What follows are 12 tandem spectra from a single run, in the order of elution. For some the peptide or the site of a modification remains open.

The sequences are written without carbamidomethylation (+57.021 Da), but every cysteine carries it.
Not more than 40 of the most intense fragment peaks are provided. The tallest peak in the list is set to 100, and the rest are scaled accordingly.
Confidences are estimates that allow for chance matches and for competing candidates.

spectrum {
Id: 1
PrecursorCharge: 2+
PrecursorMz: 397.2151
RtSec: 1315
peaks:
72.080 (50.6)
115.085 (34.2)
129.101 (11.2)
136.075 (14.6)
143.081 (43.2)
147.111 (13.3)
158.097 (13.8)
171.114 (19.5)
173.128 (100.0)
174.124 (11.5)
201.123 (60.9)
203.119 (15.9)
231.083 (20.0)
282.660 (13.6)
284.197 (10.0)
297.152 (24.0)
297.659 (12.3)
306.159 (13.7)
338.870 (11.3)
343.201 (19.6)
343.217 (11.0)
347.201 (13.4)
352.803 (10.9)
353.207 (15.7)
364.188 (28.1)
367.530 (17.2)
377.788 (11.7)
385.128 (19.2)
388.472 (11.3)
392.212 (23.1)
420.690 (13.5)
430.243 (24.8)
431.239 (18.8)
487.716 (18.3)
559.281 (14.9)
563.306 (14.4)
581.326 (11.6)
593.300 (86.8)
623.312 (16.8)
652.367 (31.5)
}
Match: none found

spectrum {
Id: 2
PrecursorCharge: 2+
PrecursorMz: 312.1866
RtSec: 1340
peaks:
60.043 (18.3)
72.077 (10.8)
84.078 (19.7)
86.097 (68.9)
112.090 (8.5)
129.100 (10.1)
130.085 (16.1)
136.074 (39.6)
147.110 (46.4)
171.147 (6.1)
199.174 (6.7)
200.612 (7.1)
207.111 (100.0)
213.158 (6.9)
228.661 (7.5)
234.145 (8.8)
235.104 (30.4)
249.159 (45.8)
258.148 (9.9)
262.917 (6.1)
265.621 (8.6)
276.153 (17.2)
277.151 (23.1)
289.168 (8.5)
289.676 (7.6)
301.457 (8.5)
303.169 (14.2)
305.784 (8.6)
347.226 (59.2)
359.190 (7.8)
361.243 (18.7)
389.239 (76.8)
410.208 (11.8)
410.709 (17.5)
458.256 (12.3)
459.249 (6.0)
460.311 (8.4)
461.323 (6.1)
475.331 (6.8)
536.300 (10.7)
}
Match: not identified

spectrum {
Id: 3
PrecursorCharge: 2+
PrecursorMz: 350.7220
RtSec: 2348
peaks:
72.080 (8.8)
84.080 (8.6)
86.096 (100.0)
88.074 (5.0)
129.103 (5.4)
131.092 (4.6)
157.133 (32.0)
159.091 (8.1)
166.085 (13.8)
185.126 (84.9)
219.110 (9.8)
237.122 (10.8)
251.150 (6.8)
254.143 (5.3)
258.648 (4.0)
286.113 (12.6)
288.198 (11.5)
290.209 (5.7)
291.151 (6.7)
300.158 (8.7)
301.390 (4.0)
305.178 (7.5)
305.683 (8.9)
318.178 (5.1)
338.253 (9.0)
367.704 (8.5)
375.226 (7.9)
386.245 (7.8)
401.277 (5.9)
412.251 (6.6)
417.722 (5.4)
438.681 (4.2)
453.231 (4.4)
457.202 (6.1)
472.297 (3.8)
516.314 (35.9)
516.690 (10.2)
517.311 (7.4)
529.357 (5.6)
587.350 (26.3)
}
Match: no peptide assigned

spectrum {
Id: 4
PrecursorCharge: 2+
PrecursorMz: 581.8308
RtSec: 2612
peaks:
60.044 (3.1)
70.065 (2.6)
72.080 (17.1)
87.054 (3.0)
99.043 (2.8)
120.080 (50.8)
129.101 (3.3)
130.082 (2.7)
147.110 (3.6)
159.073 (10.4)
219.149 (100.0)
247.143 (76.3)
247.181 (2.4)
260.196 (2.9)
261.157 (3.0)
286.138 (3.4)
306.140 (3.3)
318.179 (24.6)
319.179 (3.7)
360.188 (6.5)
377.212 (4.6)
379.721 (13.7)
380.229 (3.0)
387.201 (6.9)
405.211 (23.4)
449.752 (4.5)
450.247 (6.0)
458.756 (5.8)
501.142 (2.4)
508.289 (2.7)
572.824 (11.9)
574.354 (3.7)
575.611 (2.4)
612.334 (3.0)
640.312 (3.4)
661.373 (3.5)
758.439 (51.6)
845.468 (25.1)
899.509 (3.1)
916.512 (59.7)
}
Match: not identified

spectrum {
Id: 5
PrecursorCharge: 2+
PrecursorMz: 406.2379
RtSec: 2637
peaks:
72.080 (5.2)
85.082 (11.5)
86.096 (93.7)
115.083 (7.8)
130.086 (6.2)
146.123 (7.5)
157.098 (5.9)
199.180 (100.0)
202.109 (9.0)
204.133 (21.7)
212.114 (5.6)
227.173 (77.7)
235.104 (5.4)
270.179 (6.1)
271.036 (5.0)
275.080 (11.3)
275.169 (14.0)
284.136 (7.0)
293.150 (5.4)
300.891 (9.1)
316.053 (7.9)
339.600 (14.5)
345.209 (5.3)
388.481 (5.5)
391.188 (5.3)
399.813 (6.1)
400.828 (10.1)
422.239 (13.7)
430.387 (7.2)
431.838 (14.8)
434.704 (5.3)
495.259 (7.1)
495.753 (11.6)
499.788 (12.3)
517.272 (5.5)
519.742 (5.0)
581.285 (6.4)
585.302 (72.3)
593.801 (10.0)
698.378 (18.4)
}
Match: LIYFAGK
Est. probability: 80%
Other contenders: none of these (prob. 20%)
Marked peaks: [(199.180, "a2+"), (86.096, "immonium L/I"), (227.173, "b2+"), (585.302, "y5+"), (204.133, "y2+"), (698.378, "y6+"), (275.169, "y3+"), (422.239, "y4+"), (495.259, "internal IYFA"), (130.086, "y1-NH3+"), (293.150, "y5++")]

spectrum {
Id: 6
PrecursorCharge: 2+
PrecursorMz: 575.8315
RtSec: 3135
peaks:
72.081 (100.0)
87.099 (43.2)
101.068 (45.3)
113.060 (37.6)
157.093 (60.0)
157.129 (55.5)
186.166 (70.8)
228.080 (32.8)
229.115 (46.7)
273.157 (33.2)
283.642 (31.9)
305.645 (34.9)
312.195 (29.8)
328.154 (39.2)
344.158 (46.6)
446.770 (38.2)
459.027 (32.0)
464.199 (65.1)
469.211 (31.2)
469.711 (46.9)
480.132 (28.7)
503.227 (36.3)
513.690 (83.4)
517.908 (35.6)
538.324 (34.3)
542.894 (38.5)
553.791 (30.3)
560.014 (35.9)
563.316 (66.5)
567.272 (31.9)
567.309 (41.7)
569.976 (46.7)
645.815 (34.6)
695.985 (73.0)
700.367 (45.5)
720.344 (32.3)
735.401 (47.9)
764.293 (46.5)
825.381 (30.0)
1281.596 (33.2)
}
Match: unidentified

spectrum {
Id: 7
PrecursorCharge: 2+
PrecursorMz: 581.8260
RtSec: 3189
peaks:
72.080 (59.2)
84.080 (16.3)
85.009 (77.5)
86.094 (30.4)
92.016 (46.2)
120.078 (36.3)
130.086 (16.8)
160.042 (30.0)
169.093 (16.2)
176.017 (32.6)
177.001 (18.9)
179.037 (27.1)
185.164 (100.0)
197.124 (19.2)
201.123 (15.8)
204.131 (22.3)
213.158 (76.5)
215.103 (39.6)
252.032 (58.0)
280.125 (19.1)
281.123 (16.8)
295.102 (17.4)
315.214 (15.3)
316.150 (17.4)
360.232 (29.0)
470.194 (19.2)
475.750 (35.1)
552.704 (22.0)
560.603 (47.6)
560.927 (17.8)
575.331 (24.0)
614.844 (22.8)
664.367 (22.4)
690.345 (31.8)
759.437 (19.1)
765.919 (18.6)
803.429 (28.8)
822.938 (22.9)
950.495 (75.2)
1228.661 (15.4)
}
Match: LVFLGDQSVGK
Est. probability: 60%
Other contenders: none of these (prob. 40%)
Marked peaks: [(185.164, "a2+"), (213.158, "b2+"), (950.495, "y9+"), (72.080, "immonium V"), (120.078, "immonium F"), (475.750, "y9++"), (690.345, "y7+"), (86.094, "immonium L/I"), (360.232, "b3+"), (803.429, "y8+"), (204.131, "y2+"), (130.086, "y1-NH3+"), (84.080, "immonium K-NH3")]

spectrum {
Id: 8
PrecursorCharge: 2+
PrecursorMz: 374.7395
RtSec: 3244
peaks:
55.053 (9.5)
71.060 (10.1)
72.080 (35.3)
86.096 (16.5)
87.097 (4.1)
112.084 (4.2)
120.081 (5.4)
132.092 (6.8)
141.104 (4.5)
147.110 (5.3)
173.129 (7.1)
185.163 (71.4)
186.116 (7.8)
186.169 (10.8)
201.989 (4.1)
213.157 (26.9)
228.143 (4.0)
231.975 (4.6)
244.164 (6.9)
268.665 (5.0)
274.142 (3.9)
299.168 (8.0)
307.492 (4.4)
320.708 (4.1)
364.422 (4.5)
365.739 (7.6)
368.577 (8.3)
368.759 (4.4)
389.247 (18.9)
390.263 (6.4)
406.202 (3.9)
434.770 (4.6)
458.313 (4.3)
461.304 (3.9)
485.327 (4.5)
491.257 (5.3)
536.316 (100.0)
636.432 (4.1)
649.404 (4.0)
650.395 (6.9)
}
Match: VLFGKGK
Est. probability: 35%
Other contenders: none of these (prob. 65%)
Marked peaks: [(536.316, "y5+"), (185.163, "a2+"), (72.080, "immonium V"), (213.157, "b2+"), (389.247, "y4+"), (86.096, "immonium L/I"), (186.169, "a2+ M+1"), (365.739, "prec-H2O++"), (120.081, "immonium F"), (147.110, "y1+"), (268.665, "y5++"), (649.404, "y6+")]

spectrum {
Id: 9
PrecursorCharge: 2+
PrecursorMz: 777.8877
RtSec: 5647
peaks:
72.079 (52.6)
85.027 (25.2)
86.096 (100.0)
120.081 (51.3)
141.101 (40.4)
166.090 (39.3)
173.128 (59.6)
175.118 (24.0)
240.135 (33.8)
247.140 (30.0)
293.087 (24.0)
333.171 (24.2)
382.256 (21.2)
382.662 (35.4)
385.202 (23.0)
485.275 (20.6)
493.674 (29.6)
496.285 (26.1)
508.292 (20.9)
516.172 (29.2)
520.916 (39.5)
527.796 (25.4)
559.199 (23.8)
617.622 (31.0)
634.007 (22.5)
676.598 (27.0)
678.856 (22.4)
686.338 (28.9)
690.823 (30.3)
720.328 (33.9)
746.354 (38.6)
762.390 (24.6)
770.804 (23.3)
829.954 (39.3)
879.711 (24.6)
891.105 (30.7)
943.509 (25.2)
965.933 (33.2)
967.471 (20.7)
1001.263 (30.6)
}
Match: not identified

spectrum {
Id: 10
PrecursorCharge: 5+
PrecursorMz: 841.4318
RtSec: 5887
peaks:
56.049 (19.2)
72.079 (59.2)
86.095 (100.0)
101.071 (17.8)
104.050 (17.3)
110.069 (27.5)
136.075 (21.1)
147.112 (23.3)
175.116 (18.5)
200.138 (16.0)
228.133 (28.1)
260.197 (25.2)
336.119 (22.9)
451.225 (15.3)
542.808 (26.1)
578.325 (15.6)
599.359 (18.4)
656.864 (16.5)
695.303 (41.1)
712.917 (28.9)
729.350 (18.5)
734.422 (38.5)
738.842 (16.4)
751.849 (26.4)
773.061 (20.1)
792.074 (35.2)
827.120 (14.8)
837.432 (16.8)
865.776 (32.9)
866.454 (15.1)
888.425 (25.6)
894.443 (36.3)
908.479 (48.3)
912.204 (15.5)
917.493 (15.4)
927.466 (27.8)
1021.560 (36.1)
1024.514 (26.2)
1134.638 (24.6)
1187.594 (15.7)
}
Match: unidentified

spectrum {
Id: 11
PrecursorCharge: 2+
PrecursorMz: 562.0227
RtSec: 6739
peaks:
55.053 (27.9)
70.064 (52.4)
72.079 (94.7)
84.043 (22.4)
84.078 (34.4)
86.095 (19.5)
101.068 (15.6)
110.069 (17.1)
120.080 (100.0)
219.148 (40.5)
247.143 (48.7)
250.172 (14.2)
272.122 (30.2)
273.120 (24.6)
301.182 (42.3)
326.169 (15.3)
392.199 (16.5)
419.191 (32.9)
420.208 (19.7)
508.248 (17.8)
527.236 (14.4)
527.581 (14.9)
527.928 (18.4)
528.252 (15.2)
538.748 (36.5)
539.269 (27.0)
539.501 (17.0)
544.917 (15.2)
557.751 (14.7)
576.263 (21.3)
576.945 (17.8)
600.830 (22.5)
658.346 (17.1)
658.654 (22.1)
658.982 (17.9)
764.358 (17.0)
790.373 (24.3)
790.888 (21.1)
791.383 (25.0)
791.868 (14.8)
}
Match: no confident match

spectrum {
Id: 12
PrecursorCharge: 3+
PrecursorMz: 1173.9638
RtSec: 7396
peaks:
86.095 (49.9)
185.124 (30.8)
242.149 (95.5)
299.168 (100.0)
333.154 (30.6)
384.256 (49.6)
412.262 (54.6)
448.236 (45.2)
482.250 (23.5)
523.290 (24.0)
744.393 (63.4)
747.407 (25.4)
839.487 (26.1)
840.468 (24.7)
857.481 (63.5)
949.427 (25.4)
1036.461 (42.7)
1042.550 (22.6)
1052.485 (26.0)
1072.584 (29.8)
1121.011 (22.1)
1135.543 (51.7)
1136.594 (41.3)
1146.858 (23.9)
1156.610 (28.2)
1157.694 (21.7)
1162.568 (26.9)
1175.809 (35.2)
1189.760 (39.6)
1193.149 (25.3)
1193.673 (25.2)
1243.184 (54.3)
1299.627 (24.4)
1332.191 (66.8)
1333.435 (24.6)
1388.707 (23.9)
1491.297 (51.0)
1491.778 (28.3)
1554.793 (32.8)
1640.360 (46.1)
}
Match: not identified

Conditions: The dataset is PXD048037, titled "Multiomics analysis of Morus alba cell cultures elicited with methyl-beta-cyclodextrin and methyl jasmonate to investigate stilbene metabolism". The sample was prepared from Morus alba. The sample was digested using trypsin. Spectra from 6550 iFunnel Q-TOF LC/MS, fragmentation method CID.